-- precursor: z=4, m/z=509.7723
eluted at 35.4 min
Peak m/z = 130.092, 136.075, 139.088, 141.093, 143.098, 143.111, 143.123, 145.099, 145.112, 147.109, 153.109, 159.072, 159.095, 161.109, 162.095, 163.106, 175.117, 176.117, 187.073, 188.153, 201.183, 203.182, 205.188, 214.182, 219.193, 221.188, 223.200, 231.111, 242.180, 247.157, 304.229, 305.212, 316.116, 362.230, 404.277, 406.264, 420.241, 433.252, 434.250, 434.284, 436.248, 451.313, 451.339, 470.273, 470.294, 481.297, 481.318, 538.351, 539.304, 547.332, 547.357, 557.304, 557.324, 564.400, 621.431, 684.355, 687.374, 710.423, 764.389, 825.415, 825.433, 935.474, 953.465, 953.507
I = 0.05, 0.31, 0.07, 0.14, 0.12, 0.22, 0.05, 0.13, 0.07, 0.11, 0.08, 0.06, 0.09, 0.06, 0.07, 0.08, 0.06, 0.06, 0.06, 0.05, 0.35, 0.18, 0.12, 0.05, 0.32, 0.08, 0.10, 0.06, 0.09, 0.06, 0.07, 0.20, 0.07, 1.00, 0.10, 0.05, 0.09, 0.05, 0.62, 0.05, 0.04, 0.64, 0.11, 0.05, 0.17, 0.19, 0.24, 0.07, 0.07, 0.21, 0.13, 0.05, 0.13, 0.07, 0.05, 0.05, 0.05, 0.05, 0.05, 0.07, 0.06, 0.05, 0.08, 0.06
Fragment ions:
451.313 → y1 +K[iTRAQ8plex]
564.400 → y2 +L
621.431 → y3 +G
434.250 → b1 +[iTRAQ8plex]-E
547.332 → b2 +I
825.433 → b4 +YD
953.507 → b5 +Q
434.284 → y1-NH3
935.474 → b5-H2O
406.264 → a1
136.075 → imm. Y
305.212 → whole tag
Top candidate: [iTRAQ8plex]-EIYDQFGEEGLK[iTRAQ8plex], 99%
PTMs: an iTRAQ 8-plex tag on the N-terminus and an iTRAQ 8-plex tag on K12 | Formula: C78[13C]14H142N20[15N]2O29 | Theoretical neutral mass: 2035.0723 Da | Precursor error: -6.0 ppm | Intensity explained: 28% | Bond coverage: 7 of 11 | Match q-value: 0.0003 | Measured neutral mass: 2035.060 Da

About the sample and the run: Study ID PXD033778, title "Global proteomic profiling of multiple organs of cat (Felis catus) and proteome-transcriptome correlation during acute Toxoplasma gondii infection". The biological source of the sample is Felis catus. Experimental condition: time: 7 days post-infection. Proteolysis: trypsin. Mass spectrometer used: TripleTOF 5600.